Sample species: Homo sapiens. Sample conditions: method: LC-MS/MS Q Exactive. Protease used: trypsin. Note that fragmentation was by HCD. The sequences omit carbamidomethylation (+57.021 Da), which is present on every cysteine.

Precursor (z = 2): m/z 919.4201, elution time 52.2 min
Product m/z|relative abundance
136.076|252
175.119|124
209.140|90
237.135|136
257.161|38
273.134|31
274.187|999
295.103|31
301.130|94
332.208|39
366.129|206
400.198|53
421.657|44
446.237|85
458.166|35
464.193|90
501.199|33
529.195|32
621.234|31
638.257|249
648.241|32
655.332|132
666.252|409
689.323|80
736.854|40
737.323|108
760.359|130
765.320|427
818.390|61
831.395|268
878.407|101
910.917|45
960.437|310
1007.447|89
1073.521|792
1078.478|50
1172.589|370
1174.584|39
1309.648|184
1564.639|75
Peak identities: [(175.119, "y1"), (274.187, "y2"), (446.237, "y4"), (689.323, "y6"), (760.359, "y7"), (831.395, "y8"), (960.437, "y9"), (1073.521, "y10"), (1172.589, "y11"), (1309.648, "y12"), (655.332, "y12²⁺"), (736.854, "y13²⁺"), (818.390, "y14²⁺"), (366.129, "b3"), (529.195, "b4"), (666.252, "b5"), (765.320, "b6"), (878.407, "b7"), (1007.447, "b8"), (1078.478, "b9"), (1564.639, "b14"), (257.161, "y2-NH3"), (648.241, "b5-H2O"), (501.199, "a4"), (638.257, "a5"), (737.323, "a6"), (910.917, "p-NH3²⁺"), (209.140, "HV-CO internal"), (237.135, "HV internal"), (273.134, "YH-CO internal"), (301.130, "YH internal"), (400.198, "YHV internal"), (464.193, "YYH internal"), (136.076, "imm(Y)")]
Top candidate: SDYYHVLEAANEGDVR
Estimated confidence: 99%
Modifications: none; Error: -1.2 ppm; Protein: Protein adenylyltransferase FICD (FICD, Q9BVA6); Species: Homo sapiens